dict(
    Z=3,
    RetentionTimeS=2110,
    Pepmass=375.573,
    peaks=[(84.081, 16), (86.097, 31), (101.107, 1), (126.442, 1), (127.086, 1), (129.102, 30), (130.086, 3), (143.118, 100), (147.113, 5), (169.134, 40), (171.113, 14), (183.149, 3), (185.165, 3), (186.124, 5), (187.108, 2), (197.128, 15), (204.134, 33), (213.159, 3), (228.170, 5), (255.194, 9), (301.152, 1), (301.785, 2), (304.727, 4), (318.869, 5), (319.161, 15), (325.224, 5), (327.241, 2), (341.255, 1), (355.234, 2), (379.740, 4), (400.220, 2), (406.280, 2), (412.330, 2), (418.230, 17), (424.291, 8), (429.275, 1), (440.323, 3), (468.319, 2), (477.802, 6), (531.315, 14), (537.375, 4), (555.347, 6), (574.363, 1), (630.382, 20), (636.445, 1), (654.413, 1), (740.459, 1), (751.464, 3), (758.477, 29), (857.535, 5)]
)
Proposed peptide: GIPVKVIVDGK (firm, 99%)
PTMs: none | Intensity explained: 91% | Protein: Argininosuccinate synthase (SMACR_05724, A0A8S9A3T6) | Location: 235-245 | Taxon: Sordaria macrospora | Observed mass: 1123.697 Da
Annotated peaks:
84.081 Imm-K-NH3
86.097 Imm-L/I
101.107 Imm-K
129.102 y1-H2O
130.086 y1-NH3
143.118 a2
147.113 y1
169.134 internal-PV-CO
171.113 b2
185.165 internal-VI-CO
186.124 y2-H2O
187.108 y2-NH3
197.128 internal-PV
204.134 y2
213.159 internal-VI
228.170 internal-VK
301.152 y3-H2O
318.869 y9+++
319.161 y3
325.224 internal-PVK
327.241 internal-VKV
341.255 internal-KVI
379.740 y7++
400.220 y4-H2O
418.230 y4
424.291 internal-PVKV
429.275 y8++
440.323 internal-VKVI
477.802 y9++
531.315 y5
537.375 internal-PVKVI
630.382 y6
636.445 internal-PVKVIV
758.477 y7

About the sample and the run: The biological source of the sample is Sordaria macrospora. Conditions of this sample: strain: R19027 (wild type); genotype: wild type; genome: PRJNA391581; material: mycelium; time: 7 days; medium: BMM liquid medium; method: trypsin digestion, pH 8. The digestion used trypsin.